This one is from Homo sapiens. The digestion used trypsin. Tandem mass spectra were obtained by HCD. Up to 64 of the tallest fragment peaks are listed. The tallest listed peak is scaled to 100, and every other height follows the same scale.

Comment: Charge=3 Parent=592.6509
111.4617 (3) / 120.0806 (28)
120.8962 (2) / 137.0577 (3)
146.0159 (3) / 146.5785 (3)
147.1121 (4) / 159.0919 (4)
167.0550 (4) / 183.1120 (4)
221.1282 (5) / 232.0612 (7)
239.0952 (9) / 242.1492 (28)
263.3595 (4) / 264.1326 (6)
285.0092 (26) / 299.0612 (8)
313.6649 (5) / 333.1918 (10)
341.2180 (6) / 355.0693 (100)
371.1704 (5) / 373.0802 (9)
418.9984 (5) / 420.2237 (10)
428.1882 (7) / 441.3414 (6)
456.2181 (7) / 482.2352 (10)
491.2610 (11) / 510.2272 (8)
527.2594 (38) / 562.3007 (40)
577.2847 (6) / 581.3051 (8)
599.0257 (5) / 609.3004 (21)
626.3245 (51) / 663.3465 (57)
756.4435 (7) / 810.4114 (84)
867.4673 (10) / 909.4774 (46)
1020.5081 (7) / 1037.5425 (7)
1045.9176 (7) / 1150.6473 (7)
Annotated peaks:
| m/z | ion |
|---|---|
| 810.41 | y7 |
| 663.35 | y6 |
| 626.32 | b7 |
| 909.48 | y8 |
| 562.30 | y5 |
| 527.26 | b6 |
| 120.08 | F immonium |
| 242.15 | LQ internal |
| 609.30 | b7-17 |
| 491.26 | y4 |
| 420.22 | y3 |
| 333.19 | y2 |
| 867.47 | b9 |
| 510.23 | b6-17 |
| 456.22 | b5 |
| 1020.51 | y9-17 |
| 1037.54 | y9 |
| 341.22 | VLQ internal |
| 159.09 | W immonium |
| 147.11 | y1 |
Peptide candidates:
1) VGGQNAVLQVFTAASWK, very high, 99%
PTMs: none | Formula: C81H126N22O23 | Matched intensity: 63% | Protein match: Transmembrane protease serine 3 (TMPRSS3, P57727) | Residues: 110-126 | Species: Homo sapiens | Neutral mass: 1774.931 Da | Order not shown by the fragments: V1-N5